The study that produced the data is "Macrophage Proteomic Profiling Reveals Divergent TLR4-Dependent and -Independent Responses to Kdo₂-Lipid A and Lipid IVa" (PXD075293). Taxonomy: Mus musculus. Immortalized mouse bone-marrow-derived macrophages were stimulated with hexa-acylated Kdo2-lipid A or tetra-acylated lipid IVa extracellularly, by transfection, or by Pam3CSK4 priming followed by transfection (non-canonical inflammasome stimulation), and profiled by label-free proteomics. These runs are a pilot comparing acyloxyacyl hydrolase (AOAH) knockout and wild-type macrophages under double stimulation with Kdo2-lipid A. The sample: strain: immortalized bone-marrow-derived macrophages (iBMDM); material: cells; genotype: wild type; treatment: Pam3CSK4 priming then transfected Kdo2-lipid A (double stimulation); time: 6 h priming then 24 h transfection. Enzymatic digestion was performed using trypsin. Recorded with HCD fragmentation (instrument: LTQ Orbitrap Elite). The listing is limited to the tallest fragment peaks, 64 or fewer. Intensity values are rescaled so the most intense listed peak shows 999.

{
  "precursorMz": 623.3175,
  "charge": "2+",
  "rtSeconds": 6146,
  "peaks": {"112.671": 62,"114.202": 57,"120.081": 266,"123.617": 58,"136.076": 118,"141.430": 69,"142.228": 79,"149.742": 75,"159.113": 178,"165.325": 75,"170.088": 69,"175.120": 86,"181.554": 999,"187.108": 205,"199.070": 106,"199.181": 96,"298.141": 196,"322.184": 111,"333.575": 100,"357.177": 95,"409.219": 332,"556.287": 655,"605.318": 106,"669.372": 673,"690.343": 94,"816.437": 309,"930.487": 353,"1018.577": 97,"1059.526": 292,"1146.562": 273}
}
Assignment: VSENFIFSFR
Estimated confidence: 99%
Calculated mass: 1244.6190 Da; Cleavages seen: 9 of 9; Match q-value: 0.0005; From protein: Interferon-induced very large GTPase 1 (Gvin1, Q80SU7); Residues: 1733-1742; Protein's organism: Mus musculus; Measured neutral mass: 1244.620 Da; Order taken from the database: none
Peak assignments:
120.081  Imm-F
159.113  a2
175.120  y1
187.108  b2
298.141  b3-H2O
322.184  y2
409.219  y3
556.287  y4
669.372  y5
690.343  b6
816.437  y6
930.487  y7
1059.526  y8
1146.562  y9